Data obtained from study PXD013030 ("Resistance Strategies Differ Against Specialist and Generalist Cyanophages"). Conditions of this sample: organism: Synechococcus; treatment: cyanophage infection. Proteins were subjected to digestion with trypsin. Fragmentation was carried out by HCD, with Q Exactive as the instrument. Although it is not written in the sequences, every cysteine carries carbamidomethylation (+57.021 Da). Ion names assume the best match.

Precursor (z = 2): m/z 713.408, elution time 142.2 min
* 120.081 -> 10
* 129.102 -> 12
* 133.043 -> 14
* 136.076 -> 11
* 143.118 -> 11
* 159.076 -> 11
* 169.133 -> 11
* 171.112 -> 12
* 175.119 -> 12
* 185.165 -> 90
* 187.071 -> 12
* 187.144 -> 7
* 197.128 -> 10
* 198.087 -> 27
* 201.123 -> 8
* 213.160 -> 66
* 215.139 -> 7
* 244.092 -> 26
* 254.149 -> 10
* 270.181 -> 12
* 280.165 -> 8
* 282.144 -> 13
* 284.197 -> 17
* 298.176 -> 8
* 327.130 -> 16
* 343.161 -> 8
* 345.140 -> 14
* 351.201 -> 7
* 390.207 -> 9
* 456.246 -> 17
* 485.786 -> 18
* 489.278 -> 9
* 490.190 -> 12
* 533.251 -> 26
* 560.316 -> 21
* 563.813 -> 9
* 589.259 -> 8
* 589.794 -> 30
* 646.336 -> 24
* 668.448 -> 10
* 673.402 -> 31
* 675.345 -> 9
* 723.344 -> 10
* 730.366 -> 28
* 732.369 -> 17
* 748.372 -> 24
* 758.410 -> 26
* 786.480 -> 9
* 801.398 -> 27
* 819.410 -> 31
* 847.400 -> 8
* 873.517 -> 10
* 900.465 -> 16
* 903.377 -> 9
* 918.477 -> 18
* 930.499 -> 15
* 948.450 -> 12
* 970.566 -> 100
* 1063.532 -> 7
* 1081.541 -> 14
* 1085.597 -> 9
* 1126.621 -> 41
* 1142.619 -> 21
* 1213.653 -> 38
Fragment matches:
  175.119 y1
  390.207 y3
  489.278 y4
  560.316 y5
  673.402 y6
  786.480 y7
  873.517 y8
  970.566 y9
  485.786 y9++
  1085.597 y10
  1142.619 y11
  1213.653 y12
  213.160 b2
  284.197 b3
  456.246 b5
  185.165 a2
  244.092 int AGD
  280.165 int PSI-H2O
  298.176 int PSI
  343.161 int VAGD
Ranking:
* LVAGDPSILAVNTR (very high, 99%)
PTMs: none; Elemental formula: C62H108N18O20; Bond coverage: 11 of 13; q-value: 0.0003; Precursor neutral mass: 1424.801 Da